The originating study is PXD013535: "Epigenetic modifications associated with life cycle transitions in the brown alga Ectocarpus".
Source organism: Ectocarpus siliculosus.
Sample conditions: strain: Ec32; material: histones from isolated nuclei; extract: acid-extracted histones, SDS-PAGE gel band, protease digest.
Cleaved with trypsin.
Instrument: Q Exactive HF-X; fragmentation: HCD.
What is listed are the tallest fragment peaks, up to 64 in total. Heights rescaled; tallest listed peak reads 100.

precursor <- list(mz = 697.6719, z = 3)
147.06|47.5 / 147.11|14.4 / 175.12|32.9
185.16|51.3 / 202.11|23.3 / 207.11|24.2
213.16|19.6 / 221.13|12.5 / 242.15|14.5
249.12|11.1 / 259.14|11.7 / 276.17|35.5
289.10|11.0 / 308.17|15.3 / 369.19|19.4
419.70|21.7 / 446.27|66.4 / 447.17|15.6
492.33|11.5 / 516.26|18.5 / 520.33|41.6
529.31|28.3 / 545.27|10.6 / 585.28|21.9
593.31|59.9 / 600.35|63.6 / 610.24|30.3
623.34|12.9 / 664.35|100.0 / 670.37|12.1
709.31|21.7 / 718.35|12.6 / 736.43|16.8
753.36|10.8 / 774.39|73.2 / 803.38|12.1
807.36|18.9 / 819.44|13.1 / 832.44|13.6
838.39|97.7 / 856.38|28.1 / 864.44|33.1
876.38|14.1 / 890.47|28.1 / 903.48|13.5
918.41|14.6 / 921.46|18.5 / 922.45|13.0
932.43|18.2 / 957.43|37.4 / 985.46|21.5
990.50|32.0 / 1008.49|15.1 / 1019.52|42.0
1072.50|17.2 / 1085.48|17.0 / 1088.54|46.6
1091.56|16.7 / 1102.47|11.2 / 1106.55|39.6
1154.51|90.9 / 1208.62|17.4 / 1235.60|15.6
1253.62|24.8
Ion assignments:
| m/z | ion |
|---|---|
| 175.12 | y1 |
| 185.16 | a2 |
| 213.16 | b2 |
| 259.14 | y2-NH3 |
| 276.17 | y2 |
| 308.17 | int GIH |
| 419.70 | y7(2+) |
| 446.27 | y4 |
| 492.33 | a5 |
| 520.33 | b5 |
| 529.31 | y5-CH4SO |
| 593.31 | y5 |
| 600.35 | y6-CH4SO |
| 664.35 | y6 |
| 774.39 | y7-CH4SO |
| 819.44 | b8 |
| 838.39 | y7 |
| 890.47 | b9 |
| 921.46 | y8-CH4SO |
| 985.46 | y8 |
| 1008.49 | y9-CH4SO |
| 1019.52 | b10 |
| 1072.50 | y9 |
| 1088.54 | b11-H2O |
| 1106.55 | b11 |
| 1235.60 | b12-H2O |
| 1253.62 | b12 |
Putative IDs:
- LVGIHPSDAESFC(pam)AM(ox)GITR 90%
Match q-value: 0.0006; Source protein: Thioredoxin reductase (Esi_0051_0039, D7G3G5); Taxon: Ectocarpus siliculosus; Observed mass: 2089.994 Da; Order taken from the database: L1-V2, G3-H5, P6-D8, G16-I17